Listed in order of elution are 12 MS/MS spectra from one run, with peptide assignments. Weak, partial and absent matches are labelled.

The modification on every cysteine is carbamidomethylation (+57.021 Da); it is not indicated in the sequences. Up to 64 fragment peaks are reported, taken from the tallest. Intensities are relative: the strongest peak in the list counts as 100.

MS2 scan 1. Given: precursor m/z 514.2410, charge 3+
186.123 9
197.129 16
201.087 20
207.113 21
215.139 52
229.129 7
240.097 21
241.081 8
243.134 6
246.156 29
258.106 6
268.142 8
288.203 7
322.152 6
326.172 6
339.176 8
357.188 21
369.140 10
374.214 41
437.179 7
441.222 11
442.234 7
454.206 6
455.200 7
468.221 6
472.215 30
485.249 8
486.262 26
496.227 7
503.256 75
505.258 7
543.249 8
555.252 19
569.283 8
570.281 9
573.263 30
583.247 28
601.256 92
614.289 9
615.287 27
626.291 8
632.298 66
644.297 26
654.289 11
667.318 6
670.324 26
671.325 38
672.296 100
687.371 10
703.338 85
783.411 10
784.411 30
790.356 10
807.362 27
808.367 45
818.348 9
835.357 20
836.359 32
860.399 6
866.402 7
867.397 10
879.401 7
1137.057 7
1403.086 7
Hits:
1. EARDEAYAEEQAR selected as M+3 [0.99]
Modified residues: none
Theoretical neutral mass: 1536.6805 Da
Organism: Leishmania mexicana
Interpreted peaks: 201.087 -> b2 | 229.129 -> y2-NH3 | 240.097 -> internal EQ-H2O | 246.156 -> y2 | 258.106 -> internal EQ | 339.176 -> b3-H2O | 357.188 -> b3 | 374.214 -> y3 | 454.206 -> b4-H2O | 472.215 -> b4 | 485.249 -> y4-H2O | 503.256 -> y4 | 573.263 -> a5 | 583.247 -> b5-H2O | 601.256 -> b5 | 614.289 -> y5-H2O | 615.287 -> y5-H2O 13C | 632.298 -> y5 | 644.297 -> a6 | 654.289 -> b6-H2O | 672.296 -> b6 | 703.338 -> y6 | 807.362 -> a7 | 808.367 -> a7 13C | 835.357 -> b7 | 836.359 -> b7 13C | 866.402 -> y7

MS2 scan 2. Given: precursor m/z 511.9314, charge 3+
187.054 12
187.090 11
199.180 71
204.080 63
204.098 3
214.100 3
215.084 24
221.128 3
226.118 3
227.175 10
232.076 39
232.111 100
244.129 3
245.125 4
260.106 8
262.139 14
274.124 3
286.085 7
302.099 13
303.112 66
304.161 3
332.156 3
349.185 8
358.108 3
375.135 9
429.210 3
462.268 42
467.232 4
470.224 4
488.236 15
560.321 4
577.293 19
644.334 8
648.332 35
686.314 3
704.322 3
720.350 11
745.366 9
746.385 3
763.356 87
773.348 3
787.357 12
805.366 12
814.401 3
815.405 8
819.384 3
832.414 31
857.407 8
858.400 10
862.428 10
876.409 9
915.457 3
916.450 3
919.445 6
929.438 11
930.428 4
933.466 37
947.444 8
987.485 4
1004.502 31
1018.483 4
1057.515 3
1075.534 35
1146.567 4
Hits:
1. LICAAATSTRPEDK selected as M+1 [0.99]
Modified residues: only the fixed ones
Theoretical neutral mass: 1531.7664 Da
Organism: Leishmania mexicana
Interpreted peaks: 187.090 -> y3-H2O 2+ | 199.180 -> a2 | 227.175 -> b2 | 244.129 -> y2-H2O | 262.139 -> y2 | 303.112 -> internal CAA | 467.232 -> y8 2+ | 470.224 -> y4-H2O | 488.236 -> y4 | 644.334 -> y5 | 814.401 -> y7-H2O | 815.405 -> y7-H2O 13C | 832.414 -> y7 | 915.457 -> y8-H2O | 916.450 -> y8-NH3 | 933.466 -> y8 | 987.485 -> y9-NH3 | 1004.502 -> y9 | 1057.515 -> y10-H2O | 1075.534 -> y10 | 1146.567 -> y11

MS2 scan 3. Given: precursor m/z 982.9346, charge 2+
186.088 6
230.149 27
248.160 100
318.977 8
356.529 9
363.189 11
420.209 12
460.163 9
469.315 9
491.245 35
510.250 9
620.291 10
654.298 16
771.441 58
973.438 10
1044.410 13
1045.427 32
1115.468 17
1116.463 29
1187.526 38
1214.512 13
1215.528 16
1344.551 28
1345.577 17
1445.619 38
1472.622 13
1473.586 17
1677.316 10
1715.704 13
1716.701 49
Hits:
1. GAGAERDEEEAVEEAGDTK selected as M+2 [0.99]
Modified residues: none
Theoretical neutral mass: 1961.8450 Da
Organism: Leishmania mexicana
Interpreted peaks: 186.088 -> b3 | 230.149 -> y2-H2O | 248.160 -> y2 | 363.189 -> y3 | 420.209 -> y4 | 491.245 -> y5 | 620.291 -> y6 | 1044.410 -> b10 | 1115.468 -> b11 | 1116.463 -> b11 13C | 1214.512 -> b12 | 1472.622 -> b14 | 1715.704 -> b17 | 1716.701 -> b17 13C

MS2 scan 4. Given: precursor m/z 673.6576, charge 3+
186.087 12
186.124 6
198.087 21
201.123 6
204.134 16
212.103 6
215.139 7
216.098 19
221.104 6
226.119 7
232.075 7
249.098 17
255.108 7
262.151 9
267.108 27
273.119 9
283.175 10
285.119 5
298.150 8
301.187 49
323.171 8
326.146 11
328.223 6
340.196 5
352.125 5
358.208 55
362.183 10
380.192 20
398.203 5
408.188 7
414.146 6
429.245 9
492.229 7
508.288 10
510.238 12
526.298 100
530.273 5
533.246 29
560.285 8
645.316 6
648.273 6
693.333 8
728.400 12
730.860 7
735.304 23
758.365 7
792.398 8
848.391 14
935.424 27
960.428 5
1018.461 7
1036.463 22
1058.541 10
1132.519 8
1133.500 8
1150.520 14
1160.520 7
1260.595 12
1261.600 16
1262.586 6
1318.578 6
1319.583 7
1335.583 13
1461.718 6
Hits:
1. GTGGANTSLSN(+0.98)GRFGDPAGPGK [0.95]
Modified residues: deamidation on N11
Theoretical neutral mass: 2017.9453 Da
Organism: Leishmania mexicana
Interpreted peaks: 186.087 -> internal GGA | 186.124 -> y2-H2O | 198.087 -> b3-H2O | 204.134 -> y2 | 212.103 -> internal GPG | 216.098 -> b3 | 226.119 -> internal PAG | 255.108 -> b4-H2O | 273.119 -> b4 | 283.175 -> y3-H2O | 301.187 -> y3 | 323.171 -> internal PAGP | 326.146 -> b5-H2O | 340.196 -> y4-H2O | 358.208 -> y4 | 380.192 -> internal PAGPG | 429.245 -> y5 | 526.298 -> y6 | 730.860 -> y15 2+ | 1058.541 -> y11 | 1260.595 -> y13 | 1261.600 -> y13 13C

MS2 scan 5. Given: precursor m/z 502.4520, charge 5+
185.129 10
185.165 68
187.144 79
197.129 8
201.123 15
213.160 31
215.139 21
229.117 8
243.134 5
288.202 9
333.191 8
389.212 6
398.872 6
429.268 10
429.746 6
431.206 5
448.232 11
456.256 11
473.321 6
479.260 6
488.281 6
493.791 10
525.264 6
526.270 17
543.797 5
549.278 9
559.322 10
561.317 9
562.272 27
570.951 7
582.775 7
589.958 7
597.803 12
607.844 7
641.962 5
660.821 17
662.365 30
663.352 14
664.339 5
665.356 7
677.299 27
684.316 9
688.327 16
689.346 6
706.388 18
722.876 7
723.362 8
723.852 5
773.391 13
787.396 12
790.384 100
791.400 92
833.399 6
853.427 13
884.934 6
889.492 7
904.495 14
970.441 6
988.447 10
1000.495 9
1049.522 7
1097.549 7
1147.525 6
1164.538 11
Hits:
1. VLVEQGN(+0.98)GHEDDIDEIRDRLGK [0.85]
2. something unlisted [0.15]
Modified residues: deamidation on N7
Theoretical neutral mass: 2507.2252 Da
Organism: Leishmania mexicana
Interpreted peaks: 185.165 -> a2 | 213.160 -> b2 | 429.268 -> y7 2+ | 473.321 -> y4 | 493.791 -> y8 2+ | 525.264 -> y13 3+ | 570.951 -> y14 3+ | 589.958 -> y15 3+ | 607.844 -> y10 2+ | 665.356 -> y11 2+ | 722.876 -> y12 2+ | 723.362 -> b7-H2O | 787.396 -> y13 2+ | 970.441 -> y17 2+

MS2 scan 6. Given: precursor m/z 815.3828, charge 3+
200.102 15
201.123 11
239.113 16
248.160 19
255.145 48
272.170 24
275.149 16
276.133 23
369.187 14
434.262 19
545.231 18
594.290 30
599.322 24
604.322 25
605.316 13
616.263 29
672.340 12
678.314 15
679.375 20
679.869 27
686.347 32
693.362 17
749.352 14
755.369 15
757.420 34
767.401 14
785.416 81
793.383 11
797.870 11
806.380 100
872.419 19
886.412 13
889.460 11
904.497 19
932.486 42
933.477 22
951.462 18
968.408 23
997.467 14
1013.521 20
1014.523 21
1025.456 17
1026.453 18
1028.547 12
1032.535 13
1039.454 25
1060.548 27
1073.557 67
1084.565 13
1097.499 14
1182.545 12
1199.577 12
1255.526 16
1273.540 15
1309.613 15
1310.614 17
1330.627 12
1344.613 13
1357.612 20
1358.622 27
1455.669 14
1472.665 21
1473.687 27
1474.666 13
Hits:
1. EVRVDSVFQQSEACDVCSVTK selected as M+1 [0.99]
Modified residues: only the fixed ones
Theoretical neutral mass: 2442.1155 Da
Interpreted peaks: 201.123 -> a2 | 248.160 -> y2 | 434.262 -> y4 | 594.290 -> y5 | 599.322 -> b5 | 686.347 -> b6 | 693.362 -> y6 | 757.420 -> a7 | 767.401 -> b7-H2O | 785.416 -> b7 | 932.486 -> b8 | 968.408 -> y8 | 1039.454 -> y9 | 1060.548 -> b9 | 1255.526 -> y11

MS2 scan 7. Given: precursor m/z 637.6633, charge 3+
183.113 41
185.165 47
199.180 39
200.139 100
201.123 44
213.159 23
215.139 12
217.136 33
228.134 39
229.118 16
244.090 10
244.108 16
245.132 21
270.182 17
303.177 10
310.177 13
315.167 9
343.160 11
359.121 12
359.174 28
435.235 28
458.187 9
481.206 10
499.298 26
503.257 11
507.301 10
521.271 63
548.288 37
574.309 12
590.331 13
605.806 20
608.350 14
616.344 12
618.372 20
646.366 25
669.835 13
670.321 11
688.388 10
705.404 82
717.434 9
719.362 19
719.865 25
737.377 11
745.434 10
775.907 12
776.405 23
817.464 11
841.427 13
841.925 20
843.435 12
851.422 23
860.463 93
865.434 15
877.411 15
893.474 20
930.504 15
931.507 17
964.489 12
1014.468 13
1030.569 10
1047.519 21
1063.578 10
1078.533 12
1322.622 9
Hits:
1. NLMLVEN(+0.98)NLNYRPYR selected as M+1 [0.75]
2. NLMLVENNLNYRPYR selected as M+2 [0.10]
Either deamidation, or the instrument picked a heavier isotope.
Organism: Leishmania mexicana
Interpreted peaks (first sequence): 200.139 -> a2 | 228.134 -> b2 | 343.160 -> internal N(+0.98)NL | 359.121 -> internal EN(+0.98)N | 359.174 -> b3 | 435.235 -> y3 | 458.187 -> internal VEN(+0.98)N | 548.288 -> y8 2+ | 574.309 -> y4-NH3 | 605.806 -> y9 2+ | 670.321 -> y10 2+ | 719.865 -> y11 2+ | 737.377 -> y5-NH3 | 776.405 -> y12 2+ | 841.925 -> y13 2+ | 851.422 -> y6-NH3 | 964.489 -> y7-NH3 | 1078.533 -> y8-NH3 | 1322.622 -> y10-NH3

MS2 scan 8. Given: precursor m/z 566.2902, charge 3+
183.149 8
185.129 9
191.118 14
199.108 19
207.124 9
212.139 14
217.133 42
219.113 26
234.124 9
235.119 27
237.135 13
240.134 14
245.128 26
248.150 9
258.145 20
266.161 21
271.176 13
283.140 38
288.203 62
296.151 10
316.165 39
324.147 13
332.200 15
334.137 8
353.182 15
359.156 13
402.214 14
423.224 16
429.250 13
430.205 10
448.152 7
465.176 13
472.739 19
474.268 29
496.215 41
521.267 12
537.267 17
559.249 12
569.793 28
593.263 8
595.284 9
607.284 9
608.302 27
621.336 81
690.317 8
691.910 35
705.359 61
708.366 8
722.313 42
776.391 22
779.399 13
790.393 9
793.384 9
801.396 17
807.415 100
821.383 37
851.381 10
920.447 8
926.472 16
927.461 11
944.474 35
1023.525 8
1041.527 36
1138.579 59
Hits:
1. KEWYDVVAPANFEK selected as M+1 [0.90]
Modified residues: none
Theoretical neutral mass: 1694.8304 Da
Organism: Leishmania mexicana
Interpreted peaks: 240.134 -> b2-H2O | 258.145 -> b2 | 283.140 -> internal PAN | 353.182 -> y6 2+ | 423.224 -> y3 | 430.205 -> internal PANF | 465.176 -> internal WYD | 537.267 -> y4 | 559.249 -> internal PANFE | 607.284 -> b4 | 608.302 -> y5 | 705.359 -> y6 | 722.313 -> b5 | 776.391 -> y7 | 793.384 -> a6 | 821.383 -> b6 | 920.447 -> b7

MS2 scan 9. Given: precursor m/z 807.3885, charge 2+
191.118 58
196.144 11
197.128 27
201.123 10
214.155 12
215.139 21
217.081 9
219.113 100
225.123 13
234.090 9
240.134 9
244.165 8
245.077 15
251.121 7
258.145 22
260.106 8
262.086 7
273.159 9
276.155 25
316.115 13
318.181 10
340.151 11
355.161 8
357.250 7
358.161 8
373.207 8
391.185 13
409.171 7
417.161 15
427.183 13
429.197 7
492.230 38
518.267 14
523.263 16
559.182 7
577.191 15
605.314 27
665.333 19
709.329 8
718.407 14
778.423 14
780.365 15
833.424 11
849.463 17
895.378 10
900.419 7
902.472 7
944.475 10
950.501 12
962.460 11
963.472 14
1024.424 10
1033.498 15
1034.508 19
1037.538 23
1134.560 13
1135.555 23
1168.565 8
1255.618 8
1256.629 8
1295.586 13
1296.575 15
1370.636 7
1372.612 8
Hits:
1. FAVCTAEDILTDEK selected as M+2 [0.99]
Modified residues: only the fixed ones
Theoretical neutral mass: 1610.7498 Da
Interpreted peaks: 191.118 -> a2 | 219.113 -> b2 | 258.145 -> y2-H2O | 276.155 -> y2 | 316.115 -> internal AED | 318.181 -> b3 | 340.151 -> internal EDI-H2O | 358.161 -> internal EDI | 391.185 -> y3 | 417.161 -> internal TAED | 429.197 -> internal AEDI | 492.230 -> y4 | 605.314 -> y5 | 833.424 -> y7 | 962.460 -> y8 | 963.472 -> y8 13C | 1033.498 -> y9 | 1034.508 -> y9 13C | 1134.560 -> y10 | 1135.555 -> y10 13C

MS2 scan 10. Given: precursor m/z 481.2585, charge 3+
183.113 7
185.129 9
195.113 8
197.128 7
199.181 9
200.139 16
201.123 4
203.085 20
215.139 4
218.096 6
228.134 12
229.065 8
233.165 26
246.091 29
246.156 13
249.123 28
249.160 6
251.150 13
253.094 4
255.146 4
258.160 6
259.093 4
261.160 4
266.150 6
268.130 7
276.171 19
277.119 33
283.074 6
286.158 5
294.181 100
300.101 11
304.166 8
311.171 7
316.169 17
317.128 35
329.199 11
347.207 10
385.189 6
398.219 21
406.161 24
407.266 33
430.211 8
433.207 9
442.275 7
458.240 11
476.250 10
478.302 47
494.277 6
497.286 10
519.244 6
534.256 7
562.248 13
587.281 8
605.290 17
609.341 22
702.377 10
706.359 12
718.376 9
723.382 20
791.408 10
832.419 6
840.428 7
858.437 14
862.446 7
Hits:
1. AKFEELNMALFK selected as M+1 [0.99]
Modified residues: none
Theoretical neutral mass: 1439.7483 Da
Organism: Leishmania mexicana
Interpreted peaks: 183.113 -> b2-NH3 | 200.139 -> b2 | 276.171 -> y2-H2O | 294.181 -> y2 | 316.169 -> internal MAL | 317.128 -> internal NMA | 329.199 -> b3-H2O | 347.207 -> b3 | 406.161 -> internal FEE | 407.266 -> y3 | 430.211 -> internal LNMA | 458.240 -> b4-H2O | 476.250 -> b4 | 478.302 -> y4 | 519.244 -> internal FEEL | 534.256 -> internal KFEE | 587.281 -> b5-H2O | 605.290 -> b5 | 609.341 -> y5 | 706.359 -> y6-NH3 | 718.376 -> b6 | 723.382 -> y6 | 832.419 -> b7

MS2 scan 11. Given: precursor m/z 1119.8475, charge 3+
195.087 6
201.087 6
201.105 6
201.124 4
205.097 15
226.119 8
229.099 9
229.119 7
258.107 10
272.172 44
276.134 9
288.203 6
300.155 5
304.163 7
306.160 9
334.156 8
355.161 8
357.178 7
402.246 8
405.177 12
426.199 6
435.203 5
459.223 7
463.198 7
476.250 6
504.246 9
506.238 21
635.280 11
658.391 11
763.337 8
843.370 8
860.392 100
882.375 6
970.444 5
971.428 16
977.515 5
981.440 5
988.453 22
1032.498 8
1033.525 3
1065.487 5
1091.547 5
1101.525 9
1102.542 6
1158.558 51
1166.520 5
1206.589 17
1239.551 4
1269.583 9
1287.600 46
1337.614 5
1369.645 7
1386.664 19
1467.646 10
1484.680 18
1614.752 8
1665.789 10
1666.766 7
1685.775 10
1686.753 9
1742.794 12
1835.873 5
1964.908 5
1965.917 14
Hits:
1. FGAEVVAFRNDYDSN(+0.98)GPMVEGLQPQEAMER [0.55]
2. FGAEVVAFRNDYDSNGPMVEGLQPQEAMER selected as M+1 [0.35]
Either deamidation, or the instrument picked a heavier isotope.
Organism: Leishmania mexicana
Interpreted peaks (first sequence): 201.087 -> internal AE | 201.105 -> internal PM-CO | 201.124 -> internal EV-CO | 205.097 -> b2 | 226.119 -> internal QP | 229.099 -> internal PM | 229.119 -> internal EV | 258.107 -> internal QE | 276.134 -> b3 | 300.155 -> internal AEV | 304.163 -> y2 | 355.161 -> internal PQE | 357.178 -> internal GAEV | 405.177 -> b4 | 426.199 -> internal PQEA | 435.203 -> y3 | 476.250 -> a5 | 504.246 -> b5 | 506.238 -> y4 | 635.280 -> y5 | 763.337 -> y6 | 843.370 -> y7-NH3 | 860.392 -> y7 | 970.444 -> y8-H2O | 971.428 -> y8-NH3 | 977.515 -> b9 | 988.453 -> y8 | 1091.547 -> b10 | 1101.525 -> y9 | 1158.558 -> y10 | 1206.589 -> b11 | 1269.583 -> y11-H2O | 1287.600 -> y11 | 1369.645 -> b12 | 1386.664 -> y12 | 1467.646 -> b13-NH3 | 1484.680 -> b13 | 1614.752 -> y14 | 1686.753 -> b15

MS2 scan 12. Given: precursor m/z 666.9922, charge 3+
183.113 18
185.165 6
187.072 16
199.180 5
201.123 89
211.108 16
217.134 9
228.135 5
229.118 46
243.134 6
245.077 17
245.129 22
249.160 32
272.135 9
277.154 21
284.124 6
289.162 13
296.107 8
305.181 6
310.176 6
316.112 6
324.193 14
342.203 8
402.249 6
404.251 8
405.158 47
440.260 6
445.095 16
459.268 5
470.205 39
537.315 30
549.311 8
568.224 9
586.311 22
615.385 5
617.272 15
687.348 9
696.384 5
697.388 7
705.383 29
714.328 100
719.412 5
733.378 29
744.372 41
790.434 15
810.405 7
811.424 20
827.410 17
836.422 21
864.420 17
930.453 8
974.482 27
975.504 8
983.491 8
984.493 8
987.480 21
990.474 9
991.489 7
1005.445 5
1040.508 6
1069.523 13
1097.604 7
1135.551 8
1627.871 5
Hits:
1. RFPGGAFMFGWGNNGLNR selected as M+1 [0.99]
Modified residues: none
Theoretical neutral mass: 1996.9479 Da
Organism: Leishmania mexicana
Interpreted peaks: 272.135 -> y2-NH3 | 289.162 -> y2 | 402.249 -> y3 | 459.268 -> y4 | 586.311 -> b6 | 687.348 -> y6 | 705.383 -> a7 | 733.378 -> b7 | 744.372 -> y7 | 836.422 -> a8 | 864.420 -> b8 | 930.453 -> y8 | 987.480 -> y9

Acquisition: The analysed material came from Leishmania mexicana MHOM/GT/2001/U1103. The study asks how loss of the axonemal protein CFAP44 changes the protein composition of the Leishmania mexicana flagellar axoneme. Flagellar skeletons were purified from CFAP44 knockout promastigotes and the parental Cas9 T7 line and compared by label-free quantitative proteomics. Promastigotes extracted with 1% octylglucoside, then 1M NaCl; flagellar skeletons purified by sucrose gradient centrifugation; FASP tryptic digestion; LC-MS/MS on Q Exactive; label-free quantitation (SINQ). Digested with trypsin. Spectra from Q Exactive, fragmentation method HCD.